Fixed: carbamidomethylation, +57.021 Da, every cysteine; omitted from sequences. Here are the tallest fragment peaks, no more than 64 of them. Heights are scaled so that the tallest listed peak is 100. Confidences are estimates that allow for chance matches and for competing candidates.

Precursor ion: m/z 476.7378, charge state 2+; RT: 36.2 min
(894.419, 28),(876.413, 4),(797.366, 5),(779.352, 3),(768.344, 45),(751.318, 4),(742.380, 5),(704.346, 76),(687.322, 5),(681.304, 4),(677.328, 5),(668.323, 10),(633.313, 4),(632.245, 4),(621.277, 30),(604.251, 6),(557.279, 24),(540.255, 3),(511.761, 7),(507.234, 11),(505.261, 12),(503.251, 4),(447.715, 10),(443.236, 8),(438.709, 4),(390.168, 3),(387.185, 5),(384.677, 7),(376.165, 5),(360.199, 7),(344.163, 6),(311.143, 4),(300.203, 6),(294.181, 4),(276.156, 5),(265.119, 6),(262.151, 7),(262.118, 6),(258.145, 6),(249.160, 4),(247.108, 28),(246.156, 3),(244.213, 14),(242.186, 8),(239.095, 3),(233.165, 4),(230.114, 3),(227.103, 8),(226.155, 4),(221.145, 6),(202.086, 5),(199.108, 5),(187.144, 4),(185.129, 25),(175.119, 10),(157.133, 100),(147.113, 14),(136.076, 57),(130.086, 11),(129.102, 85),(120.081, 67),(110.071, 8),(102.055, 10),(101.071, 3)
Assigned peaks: y1 +R at 175.12, y2 +A at 246.16, y3 +N at 360.20, y4 +M[+15.9949] at 507.23, y5 +N at 621.28, y5(2+) at 311.14, y6 +F at 768.34, y6(2+) at 384.68, b2 +AI at 185.13, y4-CH4SO at 443.24, y5-CH4SO at 557.28, y5-NH3 at 604.25, y6-CH4SO at 704.35, y6-NH3 at 751.32, y6-NH3(2+) at 376.17, a2 at 157.13, imm F at 120.08
Match: AIFNM[+15.9949]NAR (99%)
Monoisotopic mass: 951.4596 Da
Precursor error: +1.5 ppm
Share of listed intensity explained: 49%
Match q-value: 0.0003
Protein: Cysteine proteinase 1 (CP1, Q01957)
Residues: 37-44
Organism: Entamoeba histolytica
Observed mass: 951.461 Da
Residues whose order the peaks leave open: A1-I2
Likely also present: EYLKPEYTQEK/3 at m/z 476.57, with y1 at 147.11, y2 at 276.16, y4 at 505.26, y5 at 668.32, y6 at 797.37, y7 at 894.42

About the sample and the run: The analysed material came from Entamoeba histolytica HM-1:IMSS. Sample details: strain: HM-1:IMSS; material: trophozoites; genotype: empty vector (pEhEx-HA mock); treatment: DSP crosslinking; medium: BIS medium; extract: anti-HA co-immunoprecipitation eluate. The protease used was trypsin. Instrument for these spectra: Orbitrap Fusion Lumos.